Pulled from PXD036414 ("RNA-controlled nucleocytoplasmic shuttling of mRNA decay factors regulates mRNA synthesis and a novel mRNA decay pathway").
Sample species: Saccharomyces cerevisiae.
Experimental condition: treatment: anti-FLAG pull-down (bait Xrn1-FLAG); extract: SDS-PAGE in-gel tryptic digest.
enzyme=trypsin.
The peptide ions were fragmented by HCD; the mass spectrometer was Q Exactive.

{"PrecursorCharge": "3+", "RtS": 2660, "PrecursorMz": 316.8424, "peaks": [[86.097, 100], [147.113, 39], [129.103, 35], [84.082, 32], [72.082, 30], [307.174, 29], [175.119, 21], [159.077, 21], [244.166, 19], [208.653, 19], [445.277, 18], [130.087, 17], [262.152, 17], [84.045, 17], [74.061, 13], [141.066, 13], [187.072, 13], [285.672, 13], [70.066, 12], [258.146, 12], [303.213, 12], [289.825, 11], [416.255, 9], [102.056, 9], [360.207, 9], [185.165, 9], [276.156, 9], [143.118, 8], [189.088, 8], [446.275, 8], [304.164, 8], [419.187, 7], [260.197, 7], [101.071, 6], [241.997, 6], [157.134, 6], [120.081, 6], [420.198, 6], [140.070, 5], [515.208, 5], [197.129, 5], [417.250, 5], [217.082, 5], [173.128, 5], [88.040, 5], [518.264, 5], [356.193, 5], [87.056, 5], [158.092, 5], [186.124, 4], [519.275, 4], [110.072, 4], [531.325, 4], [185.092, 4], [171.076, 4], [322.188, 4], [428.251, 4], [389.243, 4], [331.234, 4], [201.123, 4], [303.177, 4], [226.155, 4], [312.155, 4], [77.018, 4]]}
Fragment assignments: y1 175.119; y2 303.213; y3++ 208.653; y4 531.325; y6++ 360.207; y1-NH3 158.092; b5-H2O 515.208; a1 101.071; immonium T 74.061; immonium Q-NH3 84.045; immonium K-NH3 84.082; immonium L/I 86.097; immonium D 88.040
What it could be:
#1 QTSTDIKR | 99%
PTMs: none
Chemical formula: C38H69N13O15
Monoisotopic mass: 947.5036 Da
Mass error: +1.9 ppm
Explained intensity: 33%
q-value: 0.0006
Species: Saccharomyces cerevisiae
Observed mass: 947.505 Da
Order not fixed by the main ion series: Q1-T2, S3-T4